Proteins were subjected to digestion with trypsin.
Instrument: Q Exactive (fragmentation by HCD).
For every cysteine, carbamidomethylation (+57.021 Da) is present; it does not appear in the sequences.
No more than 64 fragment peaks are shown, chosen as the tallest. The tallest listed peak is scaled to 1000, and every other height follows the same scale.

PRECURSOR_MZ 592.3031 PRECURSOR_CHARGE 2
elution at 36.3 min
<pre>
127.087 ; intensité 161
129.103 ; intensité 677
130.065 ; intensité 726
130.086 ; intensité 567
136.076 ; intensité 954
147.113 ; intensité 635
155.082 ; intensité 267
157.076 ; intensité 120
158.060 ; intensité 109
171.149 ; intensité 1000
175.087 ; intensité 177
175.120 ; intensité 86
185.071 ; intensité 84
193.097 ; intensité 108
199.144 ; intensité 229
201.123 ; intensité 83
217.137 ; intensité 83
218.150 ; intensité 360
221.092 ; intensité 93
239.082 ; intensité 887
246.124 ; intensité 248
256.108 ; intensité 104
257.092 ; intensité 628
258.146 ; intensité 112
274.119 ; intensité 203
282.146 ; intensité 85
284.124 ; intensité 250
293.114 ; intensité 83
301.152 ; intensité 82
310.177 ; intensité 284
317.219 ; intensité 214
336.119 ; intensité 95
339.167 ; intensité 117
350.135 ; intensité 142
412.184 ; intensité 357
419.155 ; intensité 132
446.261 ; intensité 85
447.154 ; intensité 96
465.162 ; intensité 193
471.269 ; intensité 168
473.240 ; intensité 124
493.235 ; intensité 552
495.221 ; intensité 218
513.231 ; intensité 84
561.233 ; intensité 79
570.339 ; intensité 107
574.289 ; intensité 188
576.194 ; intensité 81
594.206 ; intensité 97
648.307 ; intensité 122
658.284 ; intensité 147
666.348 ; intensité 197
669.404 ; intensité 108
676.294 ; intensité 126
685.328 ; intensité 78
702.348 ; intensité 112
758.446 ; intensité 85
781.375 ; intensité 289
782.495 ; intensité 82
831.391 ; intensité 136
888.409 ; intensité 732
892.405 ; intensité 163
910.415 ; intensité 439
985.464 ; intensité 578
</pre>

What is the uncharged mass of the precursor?
Taking the proton mass 1.00728 off the m/z and then multiplying by 2 gives 1182.592 Da.

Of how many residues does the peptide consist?
10 residues.

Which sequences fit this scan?
VVPGEQTYYK 99%

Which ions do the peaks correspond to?
129.10  y1-H2O
130.09  y1-NH3
136.08  imm(Y)
147.11  y1
171.15  a2
199.14  b2
284.12  int(PGE)
310.18  y2
412.18  int(PGEQ)
473.24  y3
493.24  y8²⁺
513.23  int(PGEQT)
574.29  y4
676.29  int(PGEQTY)
702.35  y5
831.39  y6
888.41  y7
985.46  y8

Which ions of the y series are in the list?
y1, y2, y3, y4, y5, y6, y7 and y8.